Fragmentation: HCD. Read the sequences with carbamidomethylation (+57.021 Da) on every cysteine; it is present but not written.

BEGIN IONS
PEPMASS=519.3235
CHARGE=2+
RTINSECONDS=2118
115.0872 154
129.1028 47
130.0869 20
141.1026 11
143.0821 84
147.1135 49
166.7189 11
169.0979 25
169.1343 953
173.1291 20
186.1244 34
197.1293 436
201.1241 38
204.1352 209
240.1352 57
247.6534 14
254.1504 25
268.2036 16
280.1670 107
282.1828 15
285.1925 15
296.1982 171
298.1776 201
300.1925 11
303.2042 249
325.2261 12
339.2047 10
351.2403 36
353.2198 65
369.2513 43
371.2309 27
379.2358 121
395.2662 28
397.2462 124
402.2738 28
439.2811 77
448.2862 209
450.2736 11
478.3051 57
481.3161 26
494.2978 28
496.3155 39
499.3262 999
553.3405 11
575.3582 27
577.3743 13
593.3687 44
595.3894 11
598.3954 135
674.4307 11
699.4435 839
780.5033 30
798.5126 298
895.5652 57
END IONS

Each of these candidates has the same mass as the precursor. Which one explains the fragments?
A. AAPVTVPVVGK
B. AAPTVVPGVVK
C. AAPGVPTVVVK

A fits best. Ion matches (b and y): 13 for A, 9 for B and 6 for C.

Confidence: confident
Fragment matches: [(147.11, "y1"), (204.14, "y2"), (303.20, "y3"), (402.27, "y4"), (499.33, "y5"), (598.40, "y6"), (699.44, "y7"), (798.51, "y8"), (895.57, "y9"), (448.29, "y9(2+)"), (143.08, "b2"), (240.14, "b3"), (339.20, "b4"), (129.10, "y1-H2O"), (130.09, "y1-NH3"), (186.12, "y2-H2O"), (285.19, "y3-H2O"), (780.50, "y8-H2O"), (439.28, "y9-H2O(2+)"), (115.09, "a2"), (141.10, "internal AP-CO"), (169.10, "internal AP"), (169.13, "internal PV-CO"), (173.13, "internal VT-CO"), (197.13, "internal PV"), (201.12, "internal VT"), (280.17, "internal PVT-H2O"), (282.18, "internal VTV-H2O"), (296.20, "internal VPV"), (298.18, "internal PVT"), (300.19, "internal VTV"), (353.22, "internal PVVG"), (395.27, "internal VPVV"), (397.25, "internal PVTV"), (494.30, "internal PVTVP"), (593.37, "internal PVTVPV")]